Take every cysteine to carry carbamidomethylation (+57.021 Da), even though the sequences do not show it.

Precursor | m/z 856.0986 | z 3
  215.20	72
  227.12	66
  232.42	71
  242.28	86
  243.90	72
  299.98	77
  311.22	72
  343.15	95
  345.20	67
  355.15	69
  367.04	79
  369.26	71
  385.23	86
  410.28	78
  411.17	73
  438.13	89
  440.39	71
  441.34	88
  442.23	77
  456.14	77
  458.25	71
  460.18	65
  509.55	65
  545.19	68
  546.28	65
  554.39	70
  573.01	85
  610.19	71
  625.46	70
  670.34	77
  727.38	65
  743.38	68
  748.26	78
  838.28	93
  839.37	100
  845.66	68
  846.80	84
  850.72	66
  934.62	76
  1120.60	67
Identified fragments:
mz,ion
748.26,y8
345.20,y3
727.38,b14++
Match: NLALPLDSEAMANLTYTSGTTGTPK
Confidence in the match: toss-up, 60%
Could also be: another sequence or form - toss-up, 40%

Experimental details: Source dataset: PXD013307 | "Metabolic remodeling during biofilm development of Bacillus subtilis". organism=Bacillus subtilis subsp. subtilis NCIB 3610 = ATCC 6051 = DSM 10. Sample details: strain: NCIB 3610; material: pellicle biofilm cells; time: 28 h. The digest was prepared with trypsin. The experiment used HCD for fragmentation. Expect fragment mass errors of up to 0.5 m/z.